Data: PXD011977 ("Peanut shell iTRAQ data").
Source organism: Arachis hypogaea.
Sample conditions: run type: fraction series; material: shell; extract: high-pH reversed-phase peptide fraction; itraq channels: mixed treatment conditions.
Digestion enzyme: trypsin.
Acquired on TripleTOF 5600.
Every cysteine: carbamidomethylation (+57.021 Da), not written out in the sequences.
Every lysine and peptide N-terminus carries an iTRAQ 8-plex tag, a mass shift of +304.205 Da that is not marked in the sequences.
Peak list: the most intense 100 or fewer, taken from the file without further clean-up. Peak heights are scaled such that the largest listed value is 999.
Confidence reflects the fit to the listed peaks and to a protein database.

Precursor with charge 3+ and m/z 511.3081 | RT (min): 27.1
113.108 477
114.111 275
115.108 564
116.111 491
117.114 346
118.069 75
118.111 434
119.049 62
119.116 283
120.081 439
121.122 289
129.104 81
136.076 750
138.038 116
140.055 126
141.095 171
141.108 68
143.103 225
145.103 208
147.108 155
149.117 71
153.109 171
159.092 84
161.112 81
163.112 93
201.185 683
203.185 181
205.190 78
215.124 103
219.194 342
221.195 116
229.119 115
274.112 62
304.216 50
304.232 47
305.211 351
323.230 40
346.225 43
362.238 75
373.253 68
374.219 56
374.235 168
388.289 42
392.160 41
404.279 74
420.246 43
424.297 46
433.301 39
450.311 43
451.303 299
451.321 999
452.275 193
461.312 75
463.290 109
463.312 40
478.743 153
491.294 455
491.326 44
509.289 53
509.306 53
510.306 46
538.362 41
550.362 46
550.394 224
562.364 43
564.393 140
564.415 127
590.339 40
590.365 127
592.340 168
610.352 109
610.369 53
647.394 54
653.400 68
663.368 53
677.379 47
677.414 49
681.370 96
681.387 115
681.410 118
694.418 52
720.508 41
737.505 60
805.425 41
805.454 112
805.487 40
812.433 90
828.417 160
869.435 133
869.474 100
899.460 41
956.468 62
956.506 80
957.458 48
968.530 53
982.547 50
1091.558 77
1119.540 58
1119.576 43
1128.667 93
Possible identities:
* FGTAMGLVK: 95%
Theoretical neutral mass: 1530.9053 Da
Backbone bonds with an ion: 8 of 8
Observed mass: 1530.902 Da
Matched peaks: y1 = 451.321, y2 = 550.394, y4 = 720.508, b1 = 452.275, b2 = 509.306, b3 = 610.352, b4 = 681.387, b5 = 812.433, b6 = 869.435, b7 = 982.547, b2-H2O = 491.294, b3-H2O = 592.340, b4-H2O = 663.368, a1 = 424.297, a4 = 653.400, tag reporter = 113.108, tag reporter = 114.111, tag reporter = 115.108, tag reporter = 116.111, tag reporter = 117.114, tag reporter = 118.111, tag reporter = 119.116, tag reporter = 121.122